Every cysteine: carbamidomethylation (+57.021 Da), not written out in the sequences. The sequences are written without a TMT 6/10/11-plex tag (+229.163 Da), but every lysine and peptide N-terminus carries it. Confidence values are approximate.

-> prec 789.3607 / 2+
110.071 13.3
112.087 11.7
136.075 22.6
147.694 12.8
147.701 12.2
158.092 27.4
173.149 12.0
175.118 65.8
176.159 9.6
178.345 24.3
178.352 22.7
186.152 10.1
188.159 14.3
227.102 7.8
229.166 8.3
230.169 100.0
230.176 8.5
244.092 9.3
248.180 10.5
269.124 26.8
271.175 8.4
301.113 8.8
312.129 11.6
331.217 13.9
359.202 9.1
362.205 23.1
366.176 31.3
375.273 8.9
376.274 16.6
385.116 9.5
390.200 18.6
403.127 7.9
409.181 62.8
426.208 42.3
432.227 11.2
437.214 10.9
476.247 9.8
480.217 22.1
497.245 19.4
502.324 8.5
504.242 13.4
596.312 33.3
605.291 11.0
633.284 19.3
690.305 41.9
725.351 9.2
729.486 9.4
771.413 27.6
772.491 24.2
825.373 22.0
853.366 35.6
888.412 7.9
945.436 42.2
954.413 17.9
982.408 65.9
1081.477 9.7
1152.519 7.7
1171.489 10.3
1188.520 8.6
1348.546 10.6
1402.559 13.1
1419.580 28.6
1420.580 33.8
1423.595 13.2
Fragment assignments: 230.169 -> cleaved tag | 982.408 -> b6 | 175.118 -> y1 | 409.181 -> y4-NH3 | 426.208 -> y4 | 945.436 -> y9 | 690.305 -> b4 | 853.366 -> b5 | 596.312 -> y6 | 158.092 -> y1-NH3 | 362.205 -> a1 | 136.075 -> imm(Y) | 480.217 -> y5-NH3 | 825.373 -> a5 | 497.245 -> y5 | 633.284 -> b3 | 390.200 -> b1 | 954.413 -> a6 | 504.242 -> b2 | 112.087 -> imm(R-NH3) | 312.129 -> y3-NH3 | 605.291 -> a3 | 1171.489 -> y11-NH3 | 476.247 -> a2 | 1081.477 -> b7 | 244.092 -> internal NE | 725.351 -> y7 | 301.113 -> internal NEG | 1188.520 -> y11 | 888.412 -> y8 | 1152.519 -> b8
Interpretation: CNEGYEVAPD[Dehydrated]GR
Estimated confidence: 85%
Theoretical neutral mass: 1576.7143 Da
Error: -4.7 ppm
Explained intensity: 62%
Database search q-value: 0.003
Precursor neutral mass: 1576.707 Da

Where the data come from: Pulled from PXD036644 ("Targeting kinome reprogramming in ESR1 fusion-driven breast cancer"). Organisms in this study: Homo sapiens and Mus musculus. Conditions of this sample: material: patient-derived xenograft tumor; clinical group: ER-positive breast cancer; fraction: 04. Digestion: trypsin. Setup: LTQ Orbitrap, HCD.